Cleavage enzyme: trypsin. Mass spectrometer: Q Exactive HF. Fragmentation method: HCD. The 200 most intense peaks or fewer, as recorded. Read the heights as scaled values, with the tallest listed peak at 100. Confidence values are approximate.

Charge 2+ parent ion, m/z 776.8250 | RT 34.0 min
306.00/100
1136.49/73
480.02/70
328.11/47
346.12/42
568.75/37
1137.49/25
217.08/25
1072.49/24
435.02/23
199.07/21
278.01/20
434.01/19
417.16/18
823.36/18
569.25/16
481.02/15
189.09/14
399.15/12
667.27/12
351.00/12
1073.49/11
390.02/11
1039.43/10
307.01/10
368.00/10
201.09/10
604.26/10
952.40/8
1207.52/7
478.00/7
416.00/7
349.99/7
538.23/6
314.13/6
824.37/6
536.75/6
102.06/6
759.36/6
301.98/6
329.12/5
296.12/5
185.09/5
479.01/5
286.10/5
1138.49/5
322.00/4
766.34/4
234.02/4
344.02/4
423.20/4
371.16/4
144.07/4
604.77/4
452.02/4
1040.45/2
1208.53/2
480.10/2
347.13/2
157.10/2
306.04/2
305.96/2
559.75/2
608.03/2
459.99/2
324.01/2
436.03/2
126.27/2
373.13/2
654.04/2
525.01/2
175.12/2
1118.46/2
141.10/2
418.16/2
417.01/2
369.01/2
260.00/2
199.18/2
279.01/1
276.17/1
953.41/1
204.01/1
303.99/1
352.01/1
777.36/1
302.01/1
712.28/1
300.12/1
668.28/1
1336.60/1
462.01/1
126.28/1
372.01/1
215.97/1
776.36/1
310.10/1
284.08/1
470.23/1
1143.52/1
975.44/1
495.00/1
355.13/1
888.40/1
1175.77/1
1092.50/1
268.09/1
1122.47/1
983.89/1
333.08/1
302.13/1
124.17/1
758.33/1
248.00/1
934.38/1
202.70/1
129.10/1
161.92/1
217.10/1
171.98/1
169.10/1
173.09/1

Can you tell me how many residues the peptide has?
It has 14 residues.

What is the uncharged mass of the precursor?
The value is 1551.635 Da, the product of (m/z − 1.00728) and 2.

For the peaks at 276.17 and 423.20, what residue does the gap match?
The gap equals 147.03 and corresponds to methionine (M) with oxidation, which has a residue mass of 147.04.

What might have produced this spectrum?
DTEAPSEGVEDM[+15.9949]TR
Assignment confidence: very high

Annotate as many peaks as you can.
1136.49 [y10] | 328.11 [b3-H2O] | 346.12 [b3] | 568.75 [y10++] | 1137.49 [y10 isotope] | 217.08 [b2] | 1072.49 [y10-CH4SO] | 199.07 [b2-H2O] | 417.16 [b4] | 823.36 [y7] | 569.25 [y10++ isotope] | 189.09 [a2] | 399.15 [b4-H2O] | 667.27 [y5] | 1073.49 [y10-CH4SO isotope] | 1039.43 [y9] | 201.09 [EA internal] | 604.26 [y11++] | 952.40 [y8] | 1207.52 [y11] | 538.23 [y4] | 314.13 [PSE internal] | 824.37 [y7 isotope] | 536.75 [y10-CH4SO++] | 102.06 [E immonium] | 759.36 [y7-CH4SO] | 329.12 [b3-H2O isotope] | 296.12 [PSE-H2O internal] | 185.09 [PS internal] | 1138.49 [y10 2nd isotope] | 766.34 [y6] | 423.20 [y3] | 371.16 [PSEG internal] | 604.77 [y11++ isotope] | 1208.53 [y11 isotope] | 347.13 [b3 isotope] | 157.10 [GV internal] | 175.12 [y1] | 141.10 [AP-CO internal] | 418.16 [b4 isotope] | 276.17 [y2] | 953.41 [y8 isotope] | 712.28 [b7-H2O] | 668.28 [y5 isotope] | 1143.52 [y11-CH4SO] | 975.44 [y9-CH4SO] | 888.40 [y8-CH4SO] | 302.13 [TEA internal] | 129.10 [GV-CO internal] | 169.10 [AP internal] | 173.09 [EA-CO internal]

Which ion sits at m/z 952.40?
The identity of the m/z 952.40 peak is y8: the last 8 residues (EGVEDMTR), charge 1+.